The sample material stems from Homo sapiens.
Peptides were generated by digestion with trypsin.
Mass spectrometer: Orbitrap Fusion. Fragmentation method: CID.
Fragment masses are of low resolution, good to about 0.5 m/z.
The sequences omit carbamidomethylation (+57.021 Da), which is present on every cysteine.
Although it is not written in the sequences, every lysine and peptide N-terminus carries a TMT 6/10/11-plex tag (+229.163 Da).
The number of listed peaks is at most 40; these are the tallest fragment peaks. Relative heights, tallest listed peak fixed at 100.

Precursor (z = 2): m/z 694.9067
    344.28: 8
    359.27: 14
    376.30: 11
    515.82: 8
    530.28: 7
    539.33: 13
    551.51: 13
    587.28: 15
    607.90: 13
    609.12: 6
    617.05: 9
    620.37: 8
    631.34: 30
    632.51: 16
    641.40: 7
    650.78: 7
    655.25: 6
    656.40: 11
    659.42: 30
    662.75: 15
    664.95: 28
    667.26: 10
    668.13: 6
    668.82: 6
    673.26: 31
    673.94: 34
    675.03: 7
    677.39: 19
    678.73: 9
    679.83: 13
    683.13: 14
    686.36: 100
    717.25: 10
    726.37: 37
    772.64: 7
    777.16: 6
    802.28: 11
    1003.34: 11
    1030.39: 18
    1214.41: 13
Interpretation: RLSSEVEALR
Probability correct: 95%
Next best: none in contention
Theoretical neutral mass: 1387.7986 Da | Mass error: +0.2 ppm | Bonds covered: 5 of 9 | Protein: Desmoplakin (DSP, P15924) | Location: 1656-1665 | Species: Homo sapiens | Measured neutral mass: 1387.799 Da | Order not fixed by the main ion series: L2-S4, V6-E7, A8-L9
Matched peaks:
    344.28: 8 "unknown"
    359.27: 14 "unknown"
    376.30: 11 "unknown"
    515.82: 8 "b7^2+"
    530.28: 7 "unknown"
    539.33: 13 "unknown"
    551.51: 13 "unknown"
    587.28: 15 "y5"
    607.90: 13 "b9^2+"
    609.12: 6 "unknown"
    617.05: 9 "unknown"
    620.37: 8 "unknown"
    631.34: 30 "unknown"
    632.51: 16 "unknown"
    641.40: 7 "unknown"
    650.78: 7 "unknown"
    655.25: 6 "b4-H2O"
    656.40: 11 "unknown"
    659.42: 30 "unknown"
    662.75: 15 "unknown"
    664.95: 28 "unknown"
    667.26: 10 "unknown"
    668.13: 6 "unknown"
    668.82: 6 "unknown"
    673.26: 31 "b4"
    673.94: 34 "unknown"
    675.03: 7 "unknown"
    677.39: 19 "unknown"
    678.73: 9 "unknown"
    679.83: 13 "unknown"
    683.13: 14 "unknown"
    686.36: 100 "unknown"
    717.25: 10 "unknown"
    726.37: 37 "unknown"
    772.64: 7 "unknown"
    777.16: 6 "unknown"
    802.28: 11 "b5"
    1003.34: 11 "y9"
    1030.39: 18 "b7"
    1214.41: 13 "b9"